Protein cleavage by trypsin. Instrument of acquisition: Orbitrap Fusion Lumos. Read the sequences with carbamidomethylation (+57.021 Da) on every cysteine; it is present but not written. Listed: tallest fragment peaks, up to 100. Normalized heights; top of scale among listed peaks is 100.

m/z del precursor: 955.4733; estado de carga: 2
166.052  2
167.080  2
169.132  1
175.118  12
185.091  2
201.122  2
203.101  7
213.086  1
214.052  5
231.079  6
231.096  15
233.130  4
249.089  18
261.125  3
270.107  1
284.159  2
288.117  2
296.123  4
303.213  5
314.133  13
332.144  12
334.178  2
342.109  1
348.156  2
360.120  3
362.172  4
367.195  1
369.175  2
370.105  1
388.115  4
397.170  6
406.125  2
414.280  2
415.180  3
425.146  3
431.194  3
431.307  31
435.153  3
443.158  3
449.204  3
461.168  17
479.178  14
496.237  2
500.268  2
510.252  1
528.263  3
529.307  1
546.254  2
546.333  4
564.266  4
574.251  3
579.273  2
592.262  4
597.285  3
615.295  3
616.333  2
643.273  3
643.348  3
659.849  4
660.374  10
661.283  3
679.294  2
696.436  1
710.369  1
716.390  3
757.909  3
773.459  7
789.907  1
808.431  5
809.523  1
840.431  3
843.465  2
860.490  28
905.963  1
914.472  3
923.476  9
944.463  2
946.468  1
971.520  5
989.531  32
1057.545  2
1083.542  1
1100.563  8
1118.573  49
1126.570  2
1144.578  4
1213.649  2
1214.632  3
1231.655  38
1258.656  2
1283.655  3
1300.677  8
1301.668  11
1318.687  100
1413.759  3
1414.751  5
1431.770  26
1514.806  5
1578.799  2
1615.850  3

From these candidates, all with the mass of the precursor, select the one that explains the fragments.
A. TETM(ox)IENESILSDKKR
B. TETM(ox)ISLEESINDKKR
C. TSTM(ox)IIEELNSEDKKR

Candidate B, TETM(ox)ISLEESINDKKR. Matched b and y ions by option: 15 for A, 23 for B and 6 for C.

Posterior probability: 0.99
Fragment matches: 175.118 y1, 201.122 int(IS), 203.101 a2, 213.086 b2-H2O, 231.079 int(TM(ox)-H2O), 231.096 b2, 233.130 int(M(ox)I-CO), 249.089 int(TM(ox)), 261.125 int(M(ox)I), 303.213 y2, 314.133 b3-H2O, 332.144 b3, 348.156 int(M(ox)IS), 362.172 int(TM(ox)I), 414.280 y3-NH3, 415.180 b4-CH4SO, 431.307 y3, 449.204 int(TM(ox)IS), 461.168 b4-H2O, 479.178 b4, 528.263 b5-CH4SO, 529.307 y4-NH3, 546.333 y4, 564.266 a5, 574.251 b5-H2O, 592.262 b5, 615.295 b6-CH4SO, 616.333 y10++, 643.348 y5-NH3, 659.849 y11++, 660.374 y5, 661.283 b6-H2O, 679.294 b6, 716.390 y12++, 757.909 y13-CH4SO++, 773.459 y6, 789.907 y13++, 808.431 y14-CH4SO++, 840.431 y14++, 843.465 y7-NH3, 860.490 y7, 923.476 p-CH4SO++, 946.468 p-H2O++, 971.520 y8-H2O, 989.531 y8, 1100.563 y9-H2O, 1118.573 y9, 1213.649 y10-H2O, 1214.632 y10-NH3, 1231.655 y10, 1300.677 y11-H2O, 1301.668 y11-NH3, 1318.687 y11, 1413.759 y12-H2O, 1414.751 y12-NH3, 1431.770 y12, 1514.806 y13-CH4SO, 1578.799 y13, 1615.850 y14-CH4SO